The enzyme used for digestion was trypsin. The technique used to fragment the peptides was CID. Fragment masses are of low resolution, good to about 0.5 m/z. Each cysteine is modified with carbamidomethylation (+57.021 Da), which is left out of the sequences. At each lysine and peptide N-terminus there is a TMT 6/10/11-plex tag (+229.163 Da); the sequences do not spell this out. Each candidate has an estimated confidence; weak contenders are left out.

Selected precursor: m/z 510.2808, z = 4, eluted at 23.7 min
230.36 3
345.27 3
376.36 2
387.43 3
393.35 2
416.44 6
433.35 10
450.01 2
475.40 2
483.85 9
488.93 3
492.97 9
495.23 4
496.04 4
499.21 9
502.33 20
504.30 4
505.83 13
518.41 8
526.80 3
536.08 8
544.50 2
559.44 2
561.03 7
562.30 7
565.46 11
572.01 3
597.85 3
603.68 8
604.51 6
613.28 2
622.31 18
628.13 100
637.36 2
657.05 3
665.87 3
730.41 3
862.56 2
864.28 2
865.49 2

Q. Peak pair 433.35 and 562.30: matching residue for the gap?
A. The spacing comes out at 128.95. That corresponds to glutamate (E), residue mass 129.04.

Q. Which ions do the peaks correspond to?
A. 376.36 y1 | 433.35 y2 | 562.30 y3 | 518.41 y7^2+ | 565.46 y11^3+ | 345.27 b1 | 502.33 b5^2+ | 492.97 b9^3+ | 536.08 b10^3+ | 622.31 b7-18^2+ or b7-17^2+ | 505.83 p-18^4+

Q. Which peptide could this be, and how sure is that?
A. DKEGDRTSEEGK
Certainty: 99%